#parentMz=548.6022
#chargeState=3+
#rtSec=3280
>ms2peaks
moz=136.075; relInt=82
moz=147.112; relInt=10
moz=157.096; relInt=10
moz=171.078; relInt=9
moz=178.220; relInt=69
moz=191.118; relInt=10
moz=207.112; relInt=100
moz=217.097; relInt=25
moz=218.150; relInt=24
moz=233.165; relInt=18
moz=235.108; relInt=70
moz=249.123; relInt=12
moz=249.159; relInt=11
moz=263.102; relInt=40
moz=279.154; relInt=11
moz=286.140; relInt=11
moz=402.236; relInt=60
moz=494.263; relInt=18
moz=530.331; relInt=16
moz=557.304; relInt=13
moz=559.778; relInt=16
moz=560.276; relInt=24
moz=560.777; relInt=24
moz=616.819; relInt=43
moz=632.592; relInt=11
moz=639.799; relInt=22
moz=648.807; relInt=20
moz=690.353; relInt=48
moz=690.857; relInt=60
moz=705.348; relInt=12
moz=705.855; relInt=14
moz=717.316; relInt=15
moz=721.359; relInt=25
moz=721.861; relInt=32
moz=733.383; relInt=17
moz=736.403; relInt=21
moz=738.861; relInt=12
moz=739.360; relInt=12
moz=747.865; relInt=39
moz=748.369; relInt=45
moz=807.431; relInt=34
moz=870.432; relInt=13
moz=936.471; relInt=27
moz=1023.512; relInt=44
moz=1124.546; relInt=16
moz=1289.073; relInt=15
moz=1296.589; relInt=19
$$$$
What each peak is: 147.112 = y1; 218.150 = y2; 494.263 = y4; 736.403 = y5; 807.431 = y6; 936.471 = y7; 1023.512 = y8; 1124.546 = y9; 1296.589 = y11; 648.807 = y11++; 705.348 = y12++; 235.108 = b2; 639.799 = y11-H2O++; 217.097 = b2-H2O; 207.112 = a2; 286.140 = internal LGD; 136.075 = Y immonium; 705.855 = y12++ iso1
Leading candidate: AYLGDTSEAK[GG]EFAK
How sure: high
Modified residues: a diglycine remnant of ubiquitin on K10
Chemical formula: C72H110N18O26
Theoretical neutral mass: 1642.7839 Da
Precursor mass error: +0.6 ppm
Protein match: GRB10-interacting GYF protein 2 (GIGYF2, Q6Y7W6)
Location: 1176-1189
Precursor neutral mass: 1642.785 Da
Order not fixed by the main ion series: A1-Y2, G4-D5, E11-F12

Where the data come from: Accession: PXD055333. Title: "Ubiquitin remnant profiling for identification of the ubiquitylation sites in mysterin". The sample comes from Homo sapiens. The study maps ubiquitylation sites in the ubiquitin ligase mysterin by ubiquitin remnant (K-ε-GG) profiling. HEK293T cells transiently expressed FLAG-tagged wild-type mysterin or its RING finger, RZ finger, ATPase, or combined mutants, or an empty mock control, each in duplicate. Sample conditions: strain: HEK293T; material: cells; genotype: mysterin RZ finger mutant (H4509A) overexpression; extract: K-ε-GG ubiquitin remnant peptide enrichment. Enzyme: trypsin. How were the spectra acquired? On Orbitrap Fusion Lumos, using HCD.